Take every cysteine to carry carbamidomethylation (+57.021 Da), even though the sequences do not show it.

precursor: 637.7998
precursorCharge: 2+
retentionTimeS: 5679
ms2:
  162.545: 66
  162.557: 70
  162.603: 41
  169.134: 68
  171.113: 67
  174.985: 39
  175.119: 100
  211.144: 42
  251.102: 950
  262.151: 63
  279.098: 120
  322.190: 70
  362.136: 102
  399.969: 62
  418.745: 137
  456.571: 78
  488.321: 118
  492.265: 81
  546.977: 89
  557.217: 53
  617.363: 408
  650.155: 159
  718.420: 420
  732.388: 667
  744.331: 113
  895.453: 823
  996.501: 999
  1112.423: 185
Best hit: DYTYDELLSR
Estimated probability: 99%
Modifications: none
Formula: C56H83N13O21
Theoretical neutral mass: 1273.5826 Da
Error: +1.9 ppm
Cleavages seen: 7 of 9
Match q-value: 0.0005
Observed mass: 1273.585 Da
Fragment matches: 175.119 [y1] | 251.102 [a2] | 262.151 [y2] | 279.098 [b2] | 362.136 [b3-H2O] | 488.321 [y4] | 617.363 [y5] | 732.388 [y6] | 895.453 [y7] | 996.501 [y8]

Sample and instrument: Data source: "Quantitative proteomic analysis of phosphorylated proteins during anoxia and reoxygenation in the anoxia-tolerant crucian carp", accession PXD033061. Organism: Carassius carassius. Sample details: material: brain; extract: phosphopeptides (TiO2 enrichment). The proteins underwent trypsin digestion. Mass spectrometer: Q Exactive.